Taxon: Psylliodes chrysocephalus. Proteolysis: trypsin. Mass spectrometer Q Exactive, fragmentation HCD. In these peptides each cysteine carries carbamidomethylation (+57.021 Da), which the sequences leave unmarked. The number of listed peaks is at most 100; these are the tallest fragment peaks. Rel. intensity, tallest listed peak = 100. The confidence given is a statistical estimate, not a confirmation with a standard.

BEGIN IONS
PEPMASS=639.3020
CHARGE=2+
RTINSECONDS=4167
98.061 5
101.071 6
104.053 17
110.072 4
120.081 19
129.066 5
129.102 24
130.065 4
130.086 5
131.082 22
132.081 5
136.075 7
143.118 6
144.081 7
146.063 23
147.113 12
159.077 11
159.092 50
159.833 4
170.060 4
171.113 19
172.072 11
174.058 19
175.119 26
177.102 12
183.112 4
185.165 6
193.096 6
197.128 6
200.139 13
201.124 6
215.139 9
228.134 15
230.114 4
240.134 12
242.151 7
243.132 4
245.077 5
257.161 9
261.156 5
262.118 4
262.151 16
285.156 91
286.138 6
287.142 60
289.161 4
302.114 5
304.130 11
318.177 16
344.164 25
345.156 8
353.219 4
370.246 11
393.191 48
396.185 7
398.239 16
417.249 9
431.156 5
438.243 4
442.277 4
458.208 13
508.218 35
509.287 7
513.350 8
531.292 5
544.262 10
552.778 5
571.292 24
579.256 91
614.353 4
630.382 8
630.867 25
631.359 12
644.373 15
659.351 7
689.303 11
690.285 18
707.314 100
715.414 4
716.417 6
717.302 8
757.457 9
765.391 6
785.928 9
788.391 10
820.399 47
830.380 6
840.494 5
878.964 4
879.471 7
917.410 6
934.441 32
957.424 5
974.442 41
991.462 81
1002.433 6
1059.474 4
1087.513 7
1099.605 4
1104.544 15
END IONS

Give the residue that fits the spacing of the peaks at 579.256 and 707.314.
The two peaks differ by 128.058; this matches glutamine (Q), residue mass 128.059.

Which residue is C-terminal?
Arginine, R.

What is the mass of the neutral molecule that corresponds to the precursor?
First m/z − 1.00728, then × 2: 1276.589 Da.

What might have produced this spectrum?
(ac)-MLGNLQADMSR (confidence 99%)

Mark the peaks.
101.07 (Imm-Q) | 104.05 (Imm-M) | 143.12 (int LG-CO) | 146.06 (a1) | 171.11 (int LG) | 172.07 (int GN) | 174.06 (b1) | 175.12 (y1) | 200.14 (int NL-CO) | 228.13 (int NL) | 242.15 (int LQ) | 262.15 (y2) | 285.16 (int LGN) | 287.14 (b2) | 344.16 (b3) | 345.16 (y6-H2O^2) | 393.19 (y3) | 398.24 (int LGNL) | 458.21 (b4) | 508.22 (y4) | 544.26 (y10-NH3^2) | 552.78 (y10^2) | 571.29 (b5) | 579.26 (y5) | 689.30 (y6-H2O) | 690.29 (y6-NH3) | 707.31 (y6) | 820.40 (y7) | 917.41 (y8-NH3) | 934.44 (y8) | 974.44 (y9-NH3) | 991.46 (y9) | 1087.51 (y10-NH3) | 1104.54 (y10)

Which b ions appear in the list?
b1, b2, b3, b4 and b5.

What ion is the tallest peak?
m/z 707.314, ion y6, the last 6 residues (QADMSR), charge 1+.

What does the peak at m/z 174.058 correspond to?
m/z 174.058 corresponds to b1, i.e. the first residue (M), charge 1+.

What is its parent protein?
LIM zinc-binding domain-containing protein (PSYICH_LOCUS10856, A0A9P0GD05), residues 1 to 11.